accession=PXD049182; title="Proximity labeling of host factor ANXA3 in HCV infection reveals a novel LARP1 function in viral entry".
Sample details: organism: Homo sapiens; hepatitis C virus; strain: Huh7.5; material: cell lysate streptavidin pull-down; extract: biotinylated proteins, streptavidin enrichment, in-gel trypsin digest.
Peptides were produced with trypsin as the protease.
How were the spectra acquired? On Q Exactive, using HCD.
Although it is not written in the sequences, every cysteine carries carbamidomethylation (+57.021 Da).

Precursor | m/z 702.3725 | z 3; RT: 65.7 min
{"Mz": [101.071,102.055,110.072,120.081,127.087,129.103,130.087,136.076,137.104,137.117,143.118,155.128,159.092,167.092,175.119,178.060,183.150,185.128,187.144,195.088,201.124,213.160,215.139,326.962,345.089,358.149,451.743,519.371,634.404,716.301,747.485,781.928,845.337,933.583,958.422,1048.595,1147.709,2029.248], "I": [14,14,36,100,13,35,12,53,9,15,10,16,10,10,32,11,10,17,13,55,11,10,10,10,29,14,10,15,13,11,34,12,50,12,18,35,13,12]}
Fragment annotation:
195.088: b2+
136.076: Y immonium
845.337: b8+
110.072: H immonium
1048.595: y9+
747.485: y6+
958.422: b9+
155.128: y1+
137.117: y1-H2O+
519.371: y4+
358.149: b3+
102.055: E immonium
634.404: y5+
933.583: y8+
716.301: b7+
213.160: LV internal
167.092: a2+
Peptide: GHYTEGAELVDSVLDVVR[+10.0083]K[+8.0142]
Probability: 99%
Modifications: a heavy SILAC label on R18 and a heavy SILAC label on K19
Formula: C79[13C]12H147N19[15N]6O31
Monoisotopic mass: 2104.0920 Da
Matched intensity: 51%
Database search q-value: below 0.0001